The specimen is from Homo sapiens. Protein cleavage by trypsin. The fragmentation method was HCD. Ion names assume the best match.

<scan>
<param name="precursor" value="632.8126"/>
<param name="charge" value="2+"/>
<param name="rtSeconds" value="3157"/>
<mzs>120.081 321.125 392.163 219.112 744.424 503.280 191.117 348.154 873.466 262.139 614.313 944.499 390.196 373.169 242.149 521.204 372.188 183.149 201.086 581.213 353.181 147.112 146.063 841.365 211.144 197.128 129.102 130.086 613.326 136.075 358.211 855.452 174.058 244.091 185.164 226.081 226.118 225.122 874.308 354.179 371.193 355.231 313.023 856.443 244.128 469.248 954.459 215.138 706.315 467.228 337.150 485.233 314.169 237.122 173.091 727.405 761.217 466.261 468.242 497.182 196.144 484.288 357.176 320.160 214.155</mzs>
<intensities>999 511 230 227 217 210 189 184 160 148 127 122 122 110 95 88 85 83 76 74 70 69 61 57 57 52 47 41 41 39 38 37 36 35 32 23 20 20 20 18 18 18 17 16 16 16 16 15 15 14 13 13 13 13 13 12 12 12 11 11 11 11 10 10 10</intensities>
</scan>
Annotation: 147.112 (y1 +K), 262.139 (y2 +D), 390.196 (y3 +Q), 503.280 (y4 +I), 744.424 (y6 +IQ), 873.466 (y7 +E), 944.499 (y8 +A), 174.058 (b1 +[+42.0106]-M), 321.125 (b2 +F), 392.163 (b3 +A), 521.204 (b4 +E), 129.102 (y1-H2O), 130.086 (y1-NH3), 244.128 (y2-H2O), 372.188 (y3-H2O), 373.169 (y3-NH3), 613.326 (y5-H2O), 614.313 (y5-NH3), 855.452 (y7-H2O), 856.443 (y7-NH3), 146.063 (a1), 173.091 (AE-CO internal), 191.117 (FA-CO internal), 201.086 (AE internal), 214.155 (IQ-CO internal), 219.112 (FA internal), 242.149 (IQ internal), 244.091 (QD internal), 314.169 (AEI internal), 348.154 (FAE internal), 353.181 (EIQ-H2O internal), 355.231 (IQI internal), 357.176 (IQD internal), 371.193 (EIQ internal), 485.233 (QIQD internal), 120.081 (immonium F)
Likeliest peptide: [+42.0106]-MFAEIQIQDK, probability 0.99
Formula: C56H89N13O18S; Monoisotopic mass: 1263.6169 Da; Precursor error: -5.0 ppm; Share of listed intensity explained: 86%; Bonds covered: 8 of 9; Organism: Homo sapiens; Residues the ladder does not order: I5-Q6